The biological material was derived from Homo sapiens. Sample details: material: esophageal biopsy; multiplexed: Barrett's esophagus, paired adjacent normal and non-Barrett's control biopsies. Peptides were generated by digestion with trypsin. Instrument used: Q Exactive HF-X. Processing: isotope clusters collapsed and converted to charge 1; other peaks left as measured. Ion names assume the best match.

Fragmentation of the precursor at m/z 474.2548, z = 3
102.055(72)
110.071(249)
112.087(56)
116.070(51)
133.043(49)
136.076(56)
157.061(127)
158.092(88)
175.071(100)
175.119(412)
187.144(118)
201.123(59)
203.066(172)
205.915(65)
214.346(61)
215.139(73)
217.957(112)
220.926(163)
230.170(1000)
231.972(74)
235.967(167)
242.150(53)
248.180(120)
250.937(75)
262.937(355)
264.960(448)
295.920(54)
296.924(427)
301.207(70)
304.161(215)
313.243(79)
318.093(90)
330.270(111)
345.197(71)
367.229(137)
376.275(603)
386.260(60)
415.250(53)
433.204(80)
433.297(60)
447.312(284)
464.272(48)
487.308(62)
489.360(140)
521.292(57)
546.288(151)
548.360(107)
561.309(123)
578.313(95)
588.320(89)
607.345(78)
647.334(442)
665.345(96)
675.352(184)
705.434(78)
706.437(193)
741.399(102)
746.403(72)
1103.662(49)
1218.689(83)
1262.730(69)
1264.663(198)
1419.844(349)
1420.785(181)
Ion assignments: 230.170 tag ion; 647.334 y5; 175.119 y1; 304.161 y2; 675.352 b4; 203.066 b2; 546.288 y4; 175.071 a2; 318.093 b3; 588.320 int(DDK[TMT6plex]); 158.092 y1-NH3; 1218.689 y8; 433.204 y3; 102.055 Imm-E; 746.403 y6; 112.087 Imm-R-NH3; 1103.662 y7
Candidate peptides:
* SDDK[TMT6plex]VTLEER - confident
Modified residues: a TMT 6/10/11-plex tag on K4
Formula: C56[13C]4H102N15[15N]O23
Share of listed intensity explained: 34%
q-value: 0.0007
Protein's organism: Homo sapiens
Neutral mass: 1419.743 Da